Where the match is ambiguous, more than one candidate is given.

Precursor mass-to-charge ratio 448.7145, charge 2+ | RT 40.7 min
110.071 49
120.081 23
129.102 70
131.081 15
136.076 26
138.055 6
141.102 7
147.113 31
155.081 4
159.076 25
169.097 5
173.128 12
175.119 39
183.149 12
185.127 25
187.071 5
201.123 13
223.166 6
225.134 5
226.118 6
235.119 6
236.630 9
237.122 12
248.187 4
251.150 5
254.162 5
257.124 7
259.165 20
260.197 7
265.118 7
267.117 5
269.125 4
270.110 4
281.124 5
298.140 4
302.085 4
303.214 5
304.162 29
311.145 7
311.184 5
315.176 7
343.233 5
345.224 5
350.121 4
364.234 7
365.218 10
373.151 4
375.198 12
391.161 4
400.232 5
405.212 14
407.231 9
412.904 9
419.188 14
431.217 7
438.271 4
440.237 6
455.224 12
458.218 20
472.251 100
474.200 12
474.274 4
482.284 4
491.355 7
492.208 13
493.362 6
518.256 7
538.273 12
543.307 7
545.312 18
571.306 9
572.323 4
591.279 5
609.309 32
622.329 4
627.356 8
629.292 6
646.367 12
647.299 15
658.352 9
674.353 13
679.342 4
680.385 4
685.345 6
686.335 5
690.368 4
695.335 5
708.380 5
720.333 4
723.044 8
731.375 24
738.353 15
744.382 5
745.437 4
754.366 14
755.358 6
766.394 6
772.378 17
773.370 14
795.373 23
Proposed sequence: TGEAMM(ox)IK
ID confidence: probable
Other possibilities: TGEAM(ox)MIK, outside chance
Formula: C36H65N9O13S2
Error: +0.1 ppm
Explained intensity: 26%
Cleavages seen: 7 of 7
Order not shown by the fragments: none
Peaks accounted for (best match):
y1-18 129.102
a2 131.081
y1 147.113
b2 159.076
y2 260.197
b3-18 270.110
y3-64 343.233
y3 407.231
y4-64 474.274
y4 538.273
y5-64 545.312
y5 609.309
y6-64 674.353
y7-64 731.375
y6 738.353
y7 795.373
Looks chimeric with: RPGM(ox)INSVPAER, 3+, precursor 448.24. Ions: y1 175.119, b2 254.162, y2 304.162, b3 311.184, y3 375.198, b4 458.218, y4 472.251, b5 571.306, y6 658.352, b6 685.345, b7 772.378

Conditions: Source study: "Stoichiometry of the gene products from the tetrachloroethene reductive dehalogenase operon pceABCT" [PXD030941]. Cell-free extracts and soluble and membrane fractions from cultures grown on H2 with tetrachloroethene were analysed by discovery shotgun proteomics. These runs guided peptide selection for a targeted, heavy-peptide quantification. Peptides were generated by digestion with trypsin. Instrument used: Orbitrap Exploris 480.